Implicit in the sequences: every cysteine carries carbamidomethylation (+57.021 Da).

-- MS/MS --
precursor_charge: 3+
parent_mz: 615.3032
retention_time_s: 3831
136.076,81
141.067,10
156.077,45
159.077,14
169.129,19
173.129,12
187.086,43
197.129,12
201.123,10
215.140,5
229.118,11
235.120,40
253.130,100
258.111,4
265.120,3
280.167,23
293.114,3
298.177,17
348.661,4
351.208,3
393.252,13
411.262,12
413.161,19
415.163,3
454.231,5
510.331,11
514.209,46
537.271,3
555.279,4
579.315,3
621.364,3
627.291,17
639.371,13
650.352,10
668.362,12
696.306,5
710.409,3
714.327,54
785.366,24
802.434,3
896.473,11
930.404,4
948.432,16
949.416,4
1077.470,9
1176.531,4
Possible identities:
1) ADAPVTIVEYASLTCPH: near certain, 99%
Mods: only the fixed ones
Elemental formula: C81H126N20O27S
Theoretical neutral mass: 1842.8822 Da
Intensity explained: 85%
Protein match: Twin-arginine translocation signal domain protein (BruAb1_0518, Q57EM5)
Taxon: Brucella abortus
Observed mass: 1842.888 Da
Peptide ends: one end was not made by the enzyme
Residues whose order the peaks leave open: A1-A3, P4-V5
Peak annotations: y2 = 253.13, imm. Y = 136.08, y6 = 714.33, y4 = 514.21, y1 = 156.08, y2-18 = 235.12, y7 = 785.37, int. PVT-18 = 280.17, y3 = 413.16, y5 = 627.29, int. PVT = 298.18, y8 = 948.43, a2 = 159.08, int. PVTIVE = 639.37, b7 = 668.36, int. VT-28 = 173.13, int. PV = 197.13, int. PVTI = 411.26, int. VE = 229.12, int. PVTIV = 510.33, b9 = 896.47, int. VT = 201.12, b7-18 = 650.35, y9 = 1077.47, b5 = 454.23, int. TI = 215.14, b3 = 258.11, b6 = 555.28, y10 = 1176.53, y6-18^2 = 348.66, int. EY-28 = 265.12, b6-18 = 537.27, int. EY = 293.11

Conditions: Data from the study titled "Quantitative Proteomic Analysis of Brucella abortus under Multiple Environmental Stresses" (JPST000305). The specimen is from Brucella abortus. Sample details: strain: 104-M; material: cells. Proteins were proteolysed with trypsin. Mass spectrometer: Q Exactive.